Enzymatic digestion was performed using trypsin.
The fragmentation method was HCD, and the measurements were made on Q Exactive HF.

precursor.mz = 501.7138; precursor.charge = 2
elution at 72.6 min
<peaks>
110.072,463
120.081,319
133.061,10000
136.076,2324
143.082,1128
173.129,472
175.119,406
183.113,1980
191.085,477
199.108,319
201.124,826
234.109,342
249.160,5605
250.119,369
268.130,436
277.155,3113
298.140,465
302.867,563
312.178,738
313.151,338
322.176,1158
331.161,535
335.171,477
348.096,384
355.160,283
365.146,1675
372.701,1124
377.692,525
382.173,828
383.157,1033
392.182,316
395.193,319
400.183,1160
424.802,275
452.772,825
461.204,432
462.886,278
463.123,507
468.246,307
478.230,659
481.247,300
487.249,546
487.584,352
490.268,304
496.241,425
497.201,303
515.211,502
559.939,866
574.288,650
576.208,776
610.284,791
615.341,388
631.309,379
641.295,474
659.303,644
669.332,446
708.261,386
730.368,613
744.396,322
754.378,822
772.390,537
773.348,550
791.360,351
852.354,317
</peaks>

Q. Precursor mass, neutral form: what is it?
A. Computed: 1001.413 Da. Method: (m/z − 1.00728) × 2.

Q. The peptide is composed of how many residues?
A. The peptide is 8 residues long.

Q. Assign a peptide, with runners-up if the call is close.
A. {"IYIDS(ph)PTN": "very strong, 99%"}

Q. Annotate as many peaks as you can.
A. y1 (133.061), y2 (234.109), y3 (331.161), b2 (277.155), y3-H2O (313.151), y4-H3PO4 (400.183), y5-H3PO4 (515.211), y6-H2O (708.261), y7-H3PO4 (791.360), b4-H2O (487.249), b5-H3PO4 (574.288), b7-H3PO4 (772.390), b7-H2O (852.354), a2 (249.160), PT internal (199.108), YID internal (392.182), immonium Y (136.076)

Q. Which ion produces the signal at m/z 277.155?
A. The ion observed at m/z 277.155 is b2. It represents the first 2 residues (IY), charge 1+.